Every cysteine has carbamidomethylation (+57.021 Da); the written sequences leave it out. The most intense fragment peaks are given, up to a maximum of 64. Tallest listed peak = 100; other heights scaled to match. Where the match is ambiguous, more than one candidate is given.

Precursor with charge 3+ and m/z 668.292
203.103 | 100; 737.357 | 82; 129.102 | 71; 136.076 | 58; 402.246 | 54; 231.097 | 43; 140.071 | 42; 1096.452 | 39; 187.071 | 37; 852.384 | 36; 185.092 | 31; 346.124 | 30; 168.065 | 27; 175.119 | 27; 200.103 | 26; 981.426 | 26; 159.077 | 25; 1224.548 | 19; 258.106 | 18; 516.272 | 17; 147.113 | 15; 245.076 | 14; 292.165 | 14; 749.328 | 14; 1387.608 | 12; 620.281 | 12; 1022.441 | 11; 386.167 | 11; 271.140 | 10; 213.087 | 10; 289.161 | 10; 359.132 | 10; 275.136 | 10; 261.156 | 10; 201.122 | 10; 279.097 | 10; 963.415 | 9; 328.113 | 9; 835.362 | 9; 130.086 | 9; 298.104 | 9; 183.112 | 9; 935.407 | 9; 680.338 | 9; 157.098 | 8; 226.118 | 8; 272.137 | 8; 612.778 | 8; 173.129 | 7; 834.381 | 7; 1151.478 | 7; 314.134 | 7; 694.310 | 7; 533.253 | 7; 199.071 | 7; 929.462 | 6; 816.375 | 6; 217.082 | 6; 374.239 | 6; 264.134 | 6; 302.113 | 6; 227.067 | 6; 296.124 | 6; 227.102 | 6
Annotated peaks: immonium Y 136.08, internal-DA-CO 159.08, y1 175.12, internal-DA 187.07, internal-AQ 200.10, a2 203.10, b2-H2O 213.09, internal-ED-CO 217.08, internal-ED-H2O 227.07, b2 231.10, internal-ED 245.08, internal-DAA 258.11, internal-AAQ 271.14, y2-NH3 272.14, internal-YD 279.10, y2 289.16, internal-YK 292.17, b3-H2O 328.11, b3 346.12, internal-DAAQ 386.17, y3 402.25, y10(2+) 612.78, y5 680.34, y11(2+) 694.31, y6 737.36, y12-H2O(2+) 749.33, y7-H2O 834.38, y7-NH3 835.36, y7 852.38, y8-H2O 963.42, y8 981.43, b9 1022.44, y9 1096.45, b10 1151.48, y10 1224.55, y11 1387.61
ID: TEDAAQYKDEDGYDLNR
Estimated confidence: confident
Molecular formula: C83H123N23O35; Matched intensity: 69%; Protein match: Lipoprotein, putative (TDE_1356, Q73N00); Organism: Treponema denticola; Order not fixed by the main ion series: T1-E2, A4-Q6, Y13-D14
Another precursor seems to contribute: SPESWESPCTR, charge 2, m/z 668.29; its peaks: b2 185.09, b3 314.13, y4 533.25, y5 620.28, y7 935.41

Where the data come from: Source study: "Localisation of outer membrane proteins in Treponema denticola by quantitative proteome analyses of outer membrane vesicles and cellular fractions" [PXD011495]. Species: Treponema denticola ATCC 35405. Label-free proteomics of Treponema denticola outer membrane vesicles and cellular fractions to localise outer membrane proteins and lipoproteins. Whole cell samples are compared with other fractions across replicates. Protein cleavage by trypsin. Instrument of acquisition: Q Exactive.